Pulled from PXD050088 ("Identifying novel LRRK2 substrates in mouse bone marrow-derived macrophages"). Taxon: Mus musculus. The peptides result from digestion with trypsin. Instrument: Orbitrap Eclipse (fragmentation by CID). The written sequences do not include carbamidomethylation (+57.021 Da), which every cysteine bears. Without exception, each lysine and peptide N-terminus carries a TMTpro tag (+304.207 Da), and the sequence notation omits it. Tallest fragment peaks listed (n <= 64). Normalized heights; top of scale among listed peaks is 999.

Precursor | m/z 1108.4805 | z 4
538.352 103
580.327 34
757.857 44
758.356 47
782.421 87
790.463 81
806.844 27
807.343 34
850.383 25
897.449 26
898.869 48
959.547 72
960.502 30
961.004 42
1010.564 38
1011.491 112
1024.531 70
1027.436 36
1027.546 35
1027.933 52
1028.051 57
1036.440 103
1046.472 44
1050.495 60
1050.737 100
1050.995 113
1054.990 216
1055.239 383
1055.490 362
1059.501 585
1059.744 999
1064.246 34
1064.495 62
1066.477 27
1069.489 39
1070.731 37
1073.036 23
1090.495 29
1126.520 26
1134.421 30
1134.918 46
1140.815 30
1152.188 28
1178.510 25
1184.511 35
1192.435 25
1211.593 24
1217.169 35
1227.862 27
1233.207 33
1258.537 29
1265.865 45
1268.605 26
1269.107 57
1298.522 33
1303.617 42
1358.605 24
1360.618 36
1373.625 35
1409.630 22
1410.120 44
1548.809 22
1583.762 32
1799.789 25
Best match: SSTPLPTVSSSAENTRQN[Deamidated]GSNDS[Phospho]DRY[Phospho]SDNDEDSK isolated at M+1
ID confidence: more likely than not, 75%
Not ruled out: SSTPLPTVSSSAENTRQNGSN[Deamidated]DS[Phospho]DRY[Phospho]SDNDEDSK isolated at M+1 [less likely, 5%]; SSTPLPTVSSSAENTRQNGSNDS[Phospho]DRYS[Phospho]DNDEDSK isolated at M+2 [less likely, 5%]
Protein's organism: Mus musculus
Peak annotations, assuming the first: y6 1011.49, y2 538.35, y4 782.42, b5 790.46, b17++ 1024.53, b22++ 13C 1269.11, y12-H3PO4++ 898.87, y16++ 13C 1134.92, b24++ 13C 1410.12, b16++ 13C 961.00, y10++ 13C 807.34, b3 580.33, y16++ 1134.42, b16++ 960.50, y10++ 806.84, y5 897.45, b22++ 1268.61, y7 1126.52, b18-H2O++ 1073.04, b24++ 1409.63, b13 1548.81